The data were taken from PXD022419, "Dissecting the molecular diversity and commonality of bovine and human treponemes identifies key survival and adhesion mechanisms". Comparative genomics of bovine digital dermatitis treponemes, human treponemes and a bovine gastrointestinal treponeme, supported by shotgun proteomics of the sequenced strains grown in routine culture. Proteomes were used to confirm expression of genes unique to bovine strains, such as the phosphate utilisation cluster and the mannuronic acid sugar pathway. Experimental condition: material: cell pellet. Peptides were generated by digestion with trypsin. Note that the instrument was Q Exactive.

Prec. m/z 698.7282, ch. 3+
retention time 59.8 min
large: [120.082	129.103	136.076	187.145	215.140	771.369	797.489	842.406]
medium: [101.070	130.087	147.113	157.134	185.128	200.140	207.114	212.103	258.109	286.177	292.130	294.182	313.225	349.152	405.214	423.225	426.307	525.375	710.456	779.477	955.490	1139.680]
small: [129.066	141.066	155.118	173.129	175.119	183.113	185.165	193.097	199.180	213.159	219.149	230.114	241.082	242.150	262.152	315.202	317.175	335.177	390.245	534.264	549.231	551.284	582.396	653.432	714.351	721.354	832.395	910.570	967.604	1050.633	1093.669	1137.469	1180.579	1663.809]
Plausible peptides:
1) KAIIVGAGSLGTALAGYQEFK (99%)
Error: +5.1 ppm
Explained intensity: 76%
Measured neutral mass: 2093.163 Da
Assignments: 842.406 y7 | 771.369 y6 | 129.103 y1-18 | 136.076 Imm-Y | 120.082 Imm-F | 797.489 b9 | 294.182 y2 | 147.113 y1 | 200.140 b2 | 101.070 Imm-Q | 286.177 int TAL | 779.477 b9-18 | 258.109 int QE | 157.134 int AI-28 | 1139.680 b13 | 955.490 y8 | 130.087 y1-17 | 525.375 b5 | 313.225 b3 | 292.130 int YQ | 426.307 b4 | 212.103 int GTA-18 | 185.128 int AI | 710.456 b8 | 405.214 y3-18 | 349.152 int GYQ | 423.225 y3 | 242.150 int LAG | 534.264 y4-17 | 185.165 int IV-28 | 230.114 int GTA | 183.113 b2-17 | 967.604 b11 | 129.066 int GA | 1050.633 b12-18 | 390.245 b9-18^2 | 714.351 y5 | 213.159 int IV | 910.570 b10 | 551.284 y4 | 582.396 b6 | 653.432 b7